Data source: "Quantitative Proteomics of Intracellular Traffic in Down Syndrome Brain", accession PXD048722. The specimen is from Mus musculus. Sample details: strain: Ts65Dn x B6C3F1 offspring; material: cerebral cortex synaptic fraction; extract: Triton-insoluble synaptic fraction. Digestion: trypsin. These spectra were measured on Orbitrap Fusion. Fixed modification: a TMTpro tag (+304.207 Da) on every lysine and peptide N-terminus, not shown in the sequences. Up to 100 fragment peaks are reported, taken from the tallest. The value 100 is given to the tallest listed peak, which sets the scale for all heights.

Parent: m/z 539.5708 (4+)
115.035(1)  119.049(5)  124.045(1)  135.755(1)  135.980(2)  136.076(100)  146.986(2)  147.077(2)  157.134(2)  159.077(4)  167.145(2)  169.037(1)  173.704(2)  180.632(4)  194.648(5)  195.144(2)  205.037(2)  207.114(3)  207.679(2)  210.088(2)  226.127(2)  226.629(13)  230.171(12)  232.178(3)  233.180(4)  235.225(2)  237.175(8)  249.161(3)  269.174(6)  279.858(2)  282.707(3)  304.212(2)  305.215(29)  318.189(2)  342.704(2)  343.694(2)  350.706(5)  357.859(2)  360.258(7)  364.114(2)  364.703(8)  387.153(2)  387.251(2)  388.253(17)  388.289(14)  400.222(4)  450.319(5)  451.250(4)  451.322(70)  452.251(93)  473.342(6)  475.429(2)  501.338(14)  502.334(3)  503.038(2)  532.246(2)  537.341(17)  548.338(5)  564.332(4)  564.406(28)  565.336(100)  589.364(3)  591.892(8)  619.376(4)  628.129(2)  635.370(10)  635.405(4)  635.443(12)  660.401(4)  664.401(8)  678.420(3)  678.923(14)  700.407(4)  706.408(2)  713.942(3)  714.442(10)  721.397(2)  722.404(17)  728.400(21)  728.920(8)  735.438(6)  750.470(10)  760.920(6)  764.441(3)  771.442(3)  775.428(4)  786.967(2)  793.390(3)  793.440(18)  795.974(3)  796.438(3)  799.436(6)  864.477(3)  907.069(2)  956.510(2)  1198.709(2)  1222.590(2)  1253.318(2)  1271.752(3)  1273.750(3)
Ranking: {"M(ox)IYASSKDAIK": "almost certain"}
Modified residues: oxidation on M1
Intensity explained: 70%
Bonds covered: 10 of 10
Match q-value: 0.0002
Observed mass: 2154.254 Da
Order taken from the database: none
Peak annotations: 136.076 imm. Y, 159.077 int AS, 282.707 y_2 2+, 305.215 tag ion, 451.322 y_1, 452.251 b_1, 501.338 b_2-CH4SO, 537.341 a_2, 548.338 int KD, 564.406 y_2, 565.336 b_2, 591.892 y_5 2+, 619.376 int KDA, 635.370 int SKD, 635.405 y_6 2+, 635.443 y_3, 664.401 b_3-CH4SO, 678.923 y_7 2+, 700.407 a_3, 706.408 int SKDA, 714.442 y_8 2+, 722.404 int SSKD, 728.400 b_3, 735.438 b_4-CH4SO, 750.470 y_4, 760.920 b_8 2+, 771.442 a_4, 786.967 y_9-H2O 2+, 795.974 y_9 2+, 796.438 b_9 2+, 799.436 b_4